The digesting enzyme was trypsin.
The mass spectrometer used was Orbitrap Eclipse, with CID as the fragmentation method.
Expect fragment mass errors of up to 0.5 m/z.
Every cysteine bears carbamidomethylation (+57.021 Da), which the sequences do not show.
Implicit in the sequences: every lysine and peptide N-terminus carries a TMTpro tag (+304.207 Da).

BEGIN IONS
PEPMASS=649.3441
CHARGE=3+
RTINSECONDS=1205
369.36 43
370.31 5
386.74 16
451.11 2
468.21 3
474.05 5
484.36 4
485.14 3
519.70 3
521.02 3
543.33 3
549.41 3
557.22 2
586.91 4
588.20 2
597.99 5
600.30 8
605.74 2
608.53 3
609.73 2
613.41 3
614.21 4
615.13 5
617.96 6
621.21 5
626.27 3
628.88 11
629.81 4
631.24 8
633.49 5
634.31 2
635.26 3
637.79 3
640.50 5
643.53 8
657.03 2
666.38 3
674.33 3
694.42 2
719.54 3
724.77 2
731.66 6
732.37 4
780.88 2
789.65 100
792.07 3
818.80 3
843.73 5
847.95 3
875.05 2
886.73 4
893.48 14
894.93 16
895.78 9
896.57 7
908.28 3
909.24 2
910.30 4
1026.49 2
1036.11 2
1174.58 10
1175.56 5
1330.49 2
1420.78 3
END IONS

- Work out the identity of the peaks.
  789.65 [b11(2+)] | 369.36 [y3] | 386.74 [b4(2+)] | 893.48 [y8-17] | 1174.58 [y10] | 643.53 [precursor-18(3+)] | 1175.56 [y10 iso1] | 370.31 [y3 iso1] | 640.50 [b3-17] | 484.36 [y4] | 543.33 [b2-17]

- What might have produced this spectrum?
  VRPDYTAQNLDHGR
Confidence in the match: 99%

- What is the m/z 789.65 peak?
  m/z 789.65, ion b11(2+), the first 11 residues (VRPDYTAQNLD), charge 2+.